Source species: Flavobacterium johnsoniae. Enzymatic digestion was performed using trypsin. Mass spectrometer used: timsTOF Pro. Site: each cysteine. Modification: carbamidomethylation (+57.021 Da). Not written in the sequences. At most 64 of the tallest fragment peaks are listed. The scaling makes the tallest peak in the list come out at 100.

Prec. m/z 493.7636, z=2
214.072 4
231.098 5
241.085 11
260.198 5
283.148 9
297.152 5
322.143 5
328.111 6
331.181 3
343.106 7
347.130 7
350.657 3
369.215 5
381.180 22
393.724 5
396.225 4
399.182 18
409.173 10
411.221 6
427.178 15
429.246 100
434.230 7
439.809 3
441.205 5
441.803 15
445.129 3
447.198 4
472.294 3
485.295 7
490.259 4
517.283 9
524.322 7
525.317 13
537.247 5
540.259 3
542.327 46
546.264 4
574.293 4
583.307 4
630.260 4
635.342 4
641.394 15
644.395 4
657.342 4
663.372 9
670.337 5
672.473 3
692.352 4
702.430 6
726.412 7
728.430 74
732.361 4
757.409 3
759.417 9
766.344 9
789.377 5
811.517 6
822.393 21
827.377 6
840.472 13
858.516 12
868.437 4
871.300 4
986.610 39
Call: EESVLPGQK - firm, 99%
Modifications: none
Formula: C42H71N11O16
Calculated mass: 985.5080 Da
Explained intensity: 45%
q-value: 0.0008
Protein match: TonB-linked outer membrane protein, SusC/RagA family (SAMN05444388_11739, A0A1M5VFT2)
Position in protein: 327-335
Protein's organism: Flavobacterium johnsoniae
Fragment ions:
214.072 4 ?
231.098 5 a2
241.085 11 b2-H2O
260.198 5 ?
283.148 9 ?
297.152 5 ?
322.143 5 ?
328.111 6 b3-H2O
331.181 3 ?
343.106 7 ?
347.130 7 ?
350.657 3 ?
369.215 5 ?
381.180 22 ?
393.724 5 ?
396.225 4 int LPGQ
399.182 18 ?
409.173 10 ?
411.221 6 ?
427.178 15 b4-H2O
429.246 100 y4
434.230 7 ?
439.809 3 ?
441.205 5 ?
441.803 15 ?
445.129 3 ?
447.198 4 ?
472.294 3 ?
485.295 7 ?
490.259 4 ?
517.283 9 ?
524.322 7 ?
525.317 13 ?
537.247 5 ?
540.259 3 b5-H2O
542.327 46 y5
546.264 4 ?
574.293 4 ?
583.307 4 ?
630.260 4 ?
635.342 4 ?
641.394 15 y6
644.395 4 ?
657.342 4 ?
663.372 9 ?
670.337 5 ?
672.473 3 ?
692.352 4 ?
702.430 6 ?
726.412 7 ?
728.430 74 y7
732.361 4 ?
757.409 3 ?
759.417 9 ?
766.344 9 ?
789.377 5 ?
811.517 6 ?
822.393 21 b8-H2O
827.377 6 ?
840.472 13 ?
858.516 12 ?
868.437 4 ?
871.300 4 ?
986.610 39 ?